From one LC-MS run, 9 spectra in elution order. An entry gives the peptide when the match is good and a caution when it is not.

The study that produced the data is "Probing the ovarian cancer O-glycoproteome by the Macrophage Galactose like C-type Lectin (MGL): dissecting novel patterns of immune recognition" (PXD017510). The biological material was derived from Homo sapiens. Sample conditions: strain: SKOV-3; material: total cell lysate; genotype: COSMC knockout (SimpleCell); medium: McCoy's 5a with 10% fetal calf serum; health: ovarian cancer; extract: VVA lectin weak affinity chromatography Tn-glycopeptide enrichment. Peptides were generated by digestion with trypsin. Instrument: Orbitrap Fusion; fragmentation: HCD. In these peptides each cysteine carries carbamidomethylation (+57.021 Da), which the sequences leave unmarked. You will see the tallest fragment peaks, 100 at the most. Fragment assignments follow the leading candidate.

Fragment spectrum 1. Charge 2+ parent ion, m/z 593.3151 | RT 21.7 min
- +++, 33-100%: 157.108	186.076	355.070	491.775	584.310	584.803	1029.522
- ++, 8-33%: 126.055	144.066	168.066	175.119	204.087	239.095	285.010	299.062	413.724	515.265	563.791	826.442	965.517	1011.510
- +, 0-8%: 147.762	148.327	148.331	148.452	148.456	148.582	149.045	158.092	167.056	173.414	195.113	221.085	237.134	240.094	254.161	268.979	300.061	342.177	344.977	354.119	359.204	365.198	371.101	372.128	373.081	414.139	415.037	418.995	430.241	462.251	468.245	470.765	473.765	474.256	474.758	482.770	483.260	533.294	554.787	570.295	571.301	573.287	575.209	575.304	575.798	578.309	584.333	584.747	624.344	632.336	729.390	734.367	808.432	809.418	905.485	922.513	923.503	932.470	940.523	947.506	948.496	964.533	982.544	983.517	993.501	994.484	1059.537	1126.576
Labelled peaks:
y1 175.119
y3 359.204
y4 430.241
y5 734.367
y7 932.470
y8 1029.522
y8++ 515.265
b2 254.161
b8 1011.510
y1-H2O 157.108
y1-NH3 158.092
y3-NH3 342.177
b2-NH3 237.134
b6-H2O 809.418
b8-H2O 993.501
b8-NH3 994.484
a8 983.517
precursor-H2O++ 584.310
precursor-NH3++ 584.803
Call: RPPTT[+203.0794]APSR
ID confidence: favoured
Runners-up: RPPT[+203.0794]TAPSR - outside chance
Same sequence; the site is what is uncertain.

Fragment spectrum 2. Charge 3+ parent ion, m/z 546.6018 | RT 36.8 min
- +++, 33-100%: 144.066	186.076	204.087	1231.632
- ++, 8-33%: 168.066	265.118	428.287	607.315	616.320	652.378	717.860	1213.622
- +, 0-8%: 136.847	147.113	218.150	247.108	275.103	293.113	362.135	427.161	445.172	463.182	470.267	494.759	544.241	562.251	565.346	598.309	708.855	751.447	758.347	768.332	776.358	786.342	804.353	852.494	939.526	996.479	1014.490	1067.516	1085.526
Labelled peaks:
y1 147.113
y2 218.150
y4 428.287
y5 565.346
y6 652.378
y7 751.447
b2 293.113
b2-H2O 275.103
a2 265.118
Call: EYS[+203.0794]T[+203.0794]VSHPIAK
ID confidence: uncertain

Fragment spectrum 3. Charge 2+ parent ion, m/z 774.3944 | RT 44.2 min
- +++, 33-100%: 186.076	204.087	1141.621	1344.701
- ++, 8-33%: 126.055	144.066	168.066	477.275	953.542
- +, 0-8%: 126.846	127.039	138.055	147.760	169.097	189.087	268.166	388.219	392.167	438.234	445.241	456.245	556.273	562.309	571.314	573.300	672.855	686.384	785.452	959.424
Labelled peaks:
y4 388.219
y5 445.241
y6 573.300
y7 686.384
y8 785.452
y10 953.542
y10++ 477.275
y6-NH3 556.273
Call: S[+203.0794]T[+203.0794]PAVIQGPSGK
ID confidence: uncertain

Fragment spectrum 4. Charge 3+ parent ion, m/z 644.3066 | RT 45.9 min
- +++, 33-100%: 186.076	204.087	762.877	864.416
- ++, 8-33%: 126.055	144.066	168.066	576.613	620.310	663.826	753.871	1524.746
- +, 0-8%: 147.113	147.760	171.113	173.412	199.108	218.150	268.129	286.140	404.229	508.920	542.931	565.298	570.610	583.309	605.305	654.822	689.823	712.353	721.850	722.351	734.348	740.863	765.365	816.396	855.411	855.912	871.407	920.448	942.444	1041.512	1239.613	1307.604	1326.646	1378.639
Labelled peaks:
y1 147.113
y2 218.150
y3 404.229
y5 605.305
y6 734.348
y7 871.407
y8 942.444
y9 1041.512
y11 1239.613
y11++ 620.310
y12++ 765.365
y13+++ 542.931
Call: T[+203.0794]PS[+203.0794]PTVAHESNWAK
ID confidence: outside chance

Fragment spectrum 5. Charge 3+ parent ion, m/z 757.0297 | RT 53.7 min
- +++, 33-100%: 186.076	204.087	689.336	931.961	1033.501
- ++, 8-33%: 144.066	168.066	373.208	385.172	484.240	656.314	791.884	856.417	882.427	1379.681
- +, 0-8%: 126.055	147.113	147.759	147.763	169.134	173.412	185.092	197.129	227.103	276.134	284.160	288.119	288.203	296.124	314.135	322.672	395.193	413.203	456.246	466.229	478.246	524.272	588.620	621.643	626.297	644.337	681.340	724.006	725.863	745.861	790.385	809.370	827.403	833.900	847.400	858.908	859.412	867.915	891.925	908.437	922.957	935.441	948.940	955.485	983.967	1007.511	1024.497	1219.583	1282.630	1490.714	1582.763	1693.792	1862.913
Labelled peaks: no assignments
Call: unidentified

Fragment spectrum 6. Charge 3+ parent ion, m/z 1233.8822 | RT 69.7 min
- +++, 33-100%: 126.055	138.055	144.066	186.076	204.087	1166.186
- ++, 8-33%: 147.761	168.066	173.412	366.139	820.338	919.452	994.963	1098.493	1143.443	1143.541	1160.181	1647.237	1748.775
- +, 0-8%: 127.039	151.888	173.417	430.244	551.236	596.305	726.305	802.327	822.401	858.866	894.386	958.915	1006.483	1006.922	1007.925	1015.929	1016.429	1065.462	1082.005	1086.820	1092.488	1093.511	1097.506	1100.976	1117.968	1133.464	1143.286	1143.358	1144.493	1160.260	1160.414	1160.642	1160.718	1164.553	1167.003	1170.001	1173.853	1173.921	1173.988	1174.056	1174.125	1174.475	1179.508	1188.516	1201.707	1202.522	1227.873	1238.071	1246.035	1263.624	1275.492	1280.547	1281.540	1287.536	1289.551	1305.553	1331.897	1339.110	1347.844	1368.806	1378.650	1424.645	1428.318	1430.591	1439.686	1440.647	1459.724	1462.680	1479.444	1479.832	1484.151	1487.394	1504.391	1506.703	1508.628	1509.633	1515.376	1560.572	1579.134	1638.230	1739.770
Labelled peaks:
y5 596.305
y7 822.401
y8 919.452
y9 1006.483
y10 1093.511
y11 1164.553
y12 1263.624
y13 1378.650
y14 1506.703
y19++ 994.963
y24++ 1440.647
b4 551.236
b7 820.338
b7-H2O 802.327
precursor-H2O+++ 1227.873
Call: EFHHGPDPT[+203.0794]DT[+203.0794]APGEQAQDVASSPPESSFQK
ID confidence: outside chance
Runners-up: EFHHGPDPTDTAPGEQAQDVAS[+203.0794]S[+203.0794]PPESSFQK - outside chance
Same sequence; the site is what is uncertain.

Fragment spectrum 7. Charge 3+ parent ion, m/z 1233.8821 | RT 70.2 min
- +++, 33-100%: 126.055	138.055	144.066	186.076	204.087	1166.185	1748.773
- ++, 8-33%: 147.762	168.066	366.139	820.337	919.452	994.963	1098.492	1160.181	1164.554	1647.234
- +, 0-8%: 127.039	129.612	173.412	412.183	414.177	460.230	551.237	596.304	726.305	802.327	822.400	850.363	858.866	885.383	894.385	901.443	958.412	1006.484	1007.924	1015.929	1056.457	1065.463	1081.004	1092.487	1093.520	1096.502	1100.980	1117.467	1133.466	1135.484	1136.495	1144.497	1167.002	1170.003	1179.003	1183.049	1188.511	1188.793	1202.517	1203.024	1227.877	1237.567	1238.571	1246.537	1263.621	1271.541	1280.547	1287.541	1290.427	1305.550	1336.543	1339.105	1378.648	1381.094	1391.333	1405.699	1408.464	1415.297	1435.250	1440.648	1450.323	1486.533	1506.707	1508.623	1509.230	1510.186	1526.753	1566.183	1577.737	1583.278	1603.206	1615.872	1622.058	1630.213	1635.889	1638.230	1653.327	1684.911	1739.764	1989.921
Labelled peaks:
y5 596.304
y7 822.400
y8 919.452
y8++ 460.230
y9 1006.484
y10 1093.520
y11 1164.554
y12 1263.621
y13 1378.648
y14 1506.707
y15 1577.737
y19++ 994.963
y24++ 1440.648
b3 414.177
b4 551.237
b7 820.337
b10 1336.543
y8-H2O 901.443
y27-H2O++ 1566.183
b7-H2O 802.327
precursor-H2O+++ 1227.877
Call: EFHHGPDPT[+203.0794]DT[+203.0794]APGEQAQDVASSPPESSFQK
ID confidence: favoured

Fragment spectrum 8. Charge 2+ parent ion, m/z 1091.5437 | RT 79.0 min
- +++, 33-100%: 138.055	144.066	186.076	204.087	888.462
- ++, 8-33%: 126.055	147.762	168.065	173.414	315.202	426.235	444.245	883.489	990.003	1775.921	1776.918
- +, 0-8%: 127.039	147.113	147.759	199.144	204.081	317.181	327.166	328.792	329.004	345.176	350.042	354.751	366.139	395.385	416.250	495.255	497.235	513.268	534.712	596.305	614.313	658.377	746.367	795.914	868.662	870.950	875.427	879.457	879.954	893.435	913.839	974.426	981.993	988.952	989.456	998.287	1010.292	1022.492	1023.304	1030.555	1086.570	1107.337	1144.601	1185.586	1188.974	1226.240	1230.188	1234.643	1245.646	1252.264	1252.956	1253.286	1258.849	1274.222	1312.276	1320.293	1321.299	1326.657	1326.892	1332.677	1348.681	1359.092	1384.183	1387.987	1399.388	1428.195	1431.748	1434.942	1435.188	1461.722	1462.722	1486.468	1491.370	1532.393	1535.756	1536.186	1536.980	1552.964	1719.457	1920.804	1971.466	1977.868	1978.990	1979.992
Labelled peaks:
y1 147.113
y3 315.202
y4 444.245
y6 658.377
y8 883.489
y9 1030.555
y10 1144.601
y11 1245.646
y12 1332.677
y13 1431.748
y4-H2O 426.235
Call: VS[+203.0794]GT[+203.0794]VSTNFPQTIEPAK
ID confidence: outside chance

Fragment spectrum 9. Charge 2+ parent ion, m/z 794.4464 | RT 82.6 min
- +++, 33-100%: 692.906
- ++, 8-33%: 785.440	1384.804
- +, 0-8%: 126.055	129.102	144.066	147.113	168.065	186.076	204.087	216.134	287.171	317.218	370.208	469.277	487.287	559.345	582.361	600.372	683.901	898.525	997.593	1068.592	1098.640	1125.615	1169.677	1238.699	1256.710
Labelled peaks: no assignments
Call: none found